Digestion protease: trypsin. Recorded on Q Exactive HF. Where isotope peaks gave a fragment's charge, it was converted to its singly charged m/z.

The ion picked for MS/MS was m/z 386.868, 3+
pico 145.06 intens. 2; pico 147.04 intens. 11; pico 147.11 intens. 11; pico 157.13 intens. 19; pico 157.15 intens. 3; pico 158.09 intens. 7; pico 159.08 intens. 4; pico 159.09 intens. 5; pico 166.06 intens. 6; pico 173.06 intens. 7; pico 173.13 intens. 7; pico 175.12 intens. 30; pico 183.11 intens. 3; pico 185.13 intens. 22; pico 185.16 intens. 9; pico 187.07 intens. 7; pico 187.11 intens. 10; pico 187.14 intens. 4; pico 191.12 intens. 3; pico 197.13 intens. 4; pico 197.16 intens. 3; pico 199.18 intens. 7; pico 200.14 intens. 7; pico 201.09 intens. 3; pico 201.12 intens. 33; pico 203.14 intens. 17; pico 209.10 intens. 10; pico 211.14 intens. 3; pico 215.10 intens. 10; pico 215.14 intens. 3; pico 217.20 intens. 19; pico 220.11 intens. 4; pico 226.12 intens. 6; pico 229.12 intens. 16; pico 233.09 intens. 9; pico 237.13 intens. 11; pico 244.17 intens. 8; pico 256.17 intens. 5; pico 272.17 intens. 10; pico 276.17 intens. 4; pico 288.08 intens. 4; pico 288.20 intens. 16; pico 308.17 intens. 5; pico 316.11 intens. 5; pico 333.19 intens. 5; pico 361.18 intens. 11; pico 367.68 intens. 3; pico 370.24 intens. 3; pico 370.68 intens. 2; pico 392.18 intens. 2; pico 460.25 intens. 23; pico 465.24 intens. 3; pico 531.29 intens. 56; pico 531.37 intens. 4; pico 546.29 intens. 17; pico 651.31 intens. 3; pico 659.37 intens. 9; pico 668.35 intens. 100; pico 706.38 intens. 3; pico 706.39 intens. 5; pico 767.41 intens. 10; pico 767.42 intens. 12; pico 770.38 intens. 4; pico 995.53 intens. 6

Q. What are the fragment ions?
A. 175.12: y1, 361.18: y3, 460.25: y4, 531.29: y5, 668.35: y6, 767.41: y7, 995.53: y9, 392.18: b3, 158.09: y1-NH3, 308.17: VHA internal, 465.24: DIVH internal

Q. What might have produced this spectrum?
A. YDIVHAVGER
Confidence: 99%
Lower-ranked matches: nothing close

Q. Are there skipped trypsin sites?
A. Zero.

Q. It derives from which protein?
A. Uncharacterized protein KIAA1671 (KIAA1671, Q9BY89), residues 733 to 742.

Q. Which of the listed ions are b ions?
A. b3.